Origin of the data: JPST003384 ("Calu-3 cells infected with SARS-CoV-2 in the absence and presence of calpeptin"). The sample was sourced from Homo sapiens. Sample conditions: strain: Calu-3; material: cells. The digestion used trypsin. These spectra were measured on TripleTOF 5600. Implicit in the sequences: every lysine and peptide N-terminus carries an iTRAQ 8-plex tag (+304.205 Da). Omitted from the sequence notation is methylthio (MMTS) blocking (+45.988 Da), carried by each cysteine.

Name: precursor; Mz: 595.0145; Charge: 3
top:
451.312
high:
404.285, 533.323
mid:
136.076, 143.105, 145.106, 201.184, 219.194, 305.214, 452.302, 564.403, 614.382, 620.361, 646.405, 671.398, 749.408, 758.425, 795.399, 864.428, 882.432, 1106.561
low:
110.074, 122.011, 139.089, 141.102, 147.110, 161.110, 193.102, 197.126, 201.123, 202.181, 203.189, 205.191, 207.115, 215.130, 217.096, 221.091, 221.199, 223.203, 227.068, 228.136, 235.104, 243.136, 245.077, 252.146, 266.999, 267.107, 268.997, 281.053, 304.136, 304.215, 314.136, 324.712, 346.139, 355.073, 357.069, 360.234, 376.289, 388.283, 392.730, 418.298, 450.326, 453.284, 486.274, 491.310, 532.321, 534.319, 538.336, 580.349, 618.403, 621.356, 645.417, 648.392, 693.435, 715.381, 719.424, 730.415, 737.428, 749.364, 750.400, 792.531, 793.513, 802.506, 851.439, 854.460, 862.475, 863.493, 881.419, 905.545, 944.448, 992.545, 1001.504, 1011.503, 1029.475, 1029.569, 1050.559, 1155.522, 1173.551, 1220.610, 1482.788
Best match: VSEEIEDIIK (prob. 0.99)
Elemental formula: C65[13C]14H135N17[15N]2O26
Monoisotopic mass: 1782.0236 Da
Intensity explained: 30%
Cleavages seen: 8 of 9
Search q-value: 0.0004
Protein's organism: Homo sapiens
Residues the ladder does not order: E6-D7
Peak assignments:
305.214 whole tag
376.289 a1
404.285 b1
451.312 y1
491.310 b2
564.403 y2
620.361 b3
749.408 b4
862.475 b5
1106.561 b7